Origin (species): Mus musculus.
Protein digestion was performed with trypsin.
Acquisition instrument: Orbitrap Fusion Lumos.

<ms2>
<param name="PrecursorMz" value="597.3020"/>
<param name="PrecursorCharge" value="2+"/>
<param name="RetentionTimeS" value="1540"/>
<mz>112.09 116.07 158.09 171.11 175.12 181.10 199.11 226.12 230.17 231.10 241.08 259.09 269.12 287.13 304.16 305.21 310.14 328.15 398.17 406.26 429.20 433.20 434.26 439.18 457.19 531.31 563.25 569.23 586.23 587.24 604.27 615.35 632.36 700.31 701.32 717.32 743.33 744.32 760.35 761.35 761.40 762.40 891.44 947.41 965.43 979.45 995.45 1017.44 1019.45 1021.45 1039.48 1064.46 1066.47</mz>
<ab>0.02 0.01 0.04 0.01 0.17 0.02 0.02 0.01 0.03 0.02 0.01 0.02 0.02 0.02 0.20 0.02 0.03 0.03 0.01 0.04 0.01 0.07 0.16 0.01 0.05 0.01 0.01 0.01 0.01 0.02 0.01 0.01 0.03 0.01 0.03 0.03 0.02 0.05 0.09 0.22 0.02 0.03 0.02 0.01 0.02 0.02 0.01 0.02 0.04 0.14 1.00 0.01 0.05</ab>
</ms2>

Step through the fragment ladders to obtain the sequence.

The neutral mass calculated from the precursor m/z 597.3020 and charge 2+ is 1192.589 Da.

y-ion ladder, read starting at the C-terminus, from H2O plus a proton (19.018):
y1 175.12: +156.10 = R
y2 304.16: +129.04 = E
y3 433.20: +129.04 = E
y? 760.35: +327.15 = a gap (residues unknown)
Between the last y ion and the whole peptide (MH+): 433.25 = E with the terminal +304.21

b ions, from the N-terminus, starting at a proton (1.007):
b1 434.26: +433.25 = E with the terminal +304.21
b2 531.31: +97.05 = P
b3 632.36: +101.05 = T
b4 761.40: +129.04 = E
Step from the last b ion to MH+ less water: 414.19 = a gap (residues unknown)

This spectrum was matched to (tmtpro)-EPTEEER, which has a computed mass of 1192.590 Da.

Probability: 99%
Peak identities: 112.09 imm. R-NH3, 158.09 y1-NH3, 175.12 y1, 287.13 y2-NH3, 304.16 y2, 305.21 tag ion, 310.14 PTE-H2O internal, 328.15 PTE internal, 406.26 a1, 433.20 y3, 434.26 b1, 457.19 PTEE internal, 531.31 b2, 586.23 PTEEE internal, 632.36 b3, 743.33 y6-NH3, 760.35 y6, 761.40 b4